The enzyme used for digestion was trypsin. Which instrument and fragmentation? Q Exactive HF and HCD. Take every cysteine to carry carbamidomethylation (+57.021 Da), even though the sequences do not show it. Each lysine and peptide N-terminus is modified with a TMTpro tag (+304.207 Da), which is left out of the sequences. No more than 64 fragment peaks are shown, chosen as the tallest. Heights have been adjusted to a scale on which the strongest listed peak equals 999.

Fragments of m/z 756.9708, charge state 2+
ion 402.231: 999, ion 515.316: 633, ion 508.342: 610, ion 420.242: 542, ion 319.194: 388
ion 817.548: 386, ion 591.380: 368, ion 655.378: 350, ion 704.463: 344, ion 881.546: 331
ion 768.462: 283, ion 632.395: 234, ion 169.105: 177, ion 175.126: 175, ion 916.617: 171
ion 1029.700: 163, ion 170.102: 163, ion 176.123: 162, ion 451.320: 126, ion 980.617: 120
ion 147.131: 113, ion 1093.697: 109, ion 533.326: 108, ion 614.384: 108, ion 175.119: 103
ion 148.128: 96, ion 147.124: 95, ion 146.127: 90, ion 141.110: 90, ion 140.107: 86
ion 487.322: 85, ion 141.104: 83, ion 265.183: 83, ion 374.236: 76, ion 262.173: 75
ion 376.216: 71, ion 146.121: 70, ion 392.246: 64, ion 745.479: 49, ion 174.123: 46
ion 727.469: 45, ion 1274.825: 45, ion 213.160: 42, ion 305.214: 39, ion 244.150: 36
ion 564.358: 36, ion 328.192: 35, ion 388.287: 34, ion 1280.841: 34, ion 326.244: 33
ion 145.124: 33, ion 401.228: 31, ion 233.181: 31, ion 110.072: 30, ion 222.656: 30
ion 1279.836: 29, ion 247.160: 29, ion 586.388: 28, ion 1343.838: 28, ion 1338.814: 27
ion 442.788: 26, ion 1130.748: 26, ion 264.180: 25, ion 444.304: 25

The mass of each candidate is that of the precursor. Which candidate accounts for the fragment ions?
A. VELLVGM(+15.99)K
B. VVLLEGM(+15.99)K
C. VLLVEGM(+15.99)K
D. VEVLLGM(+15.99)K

VEVLLGM(+15.99)K (D).

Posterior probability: 95%
Fragment ions: 305.214 (tag ion), 326.244 (internal VLL), 451.320 (y1), 515.316 (b2-H2O), 533.326 (b2), 591.380 (y3-CH4SO), 614.384 (b3-H2O), 632.395 (b3), 655.378 (y3), 704.463 (y4-CH4SO), 727.469 (b4-H2O), 745.479 (b4), 768.462 (y4), 817.548 (y5-CH4SO), 881.546 (y5), 916.617 (y6-CH4SO), 980.617 (y6)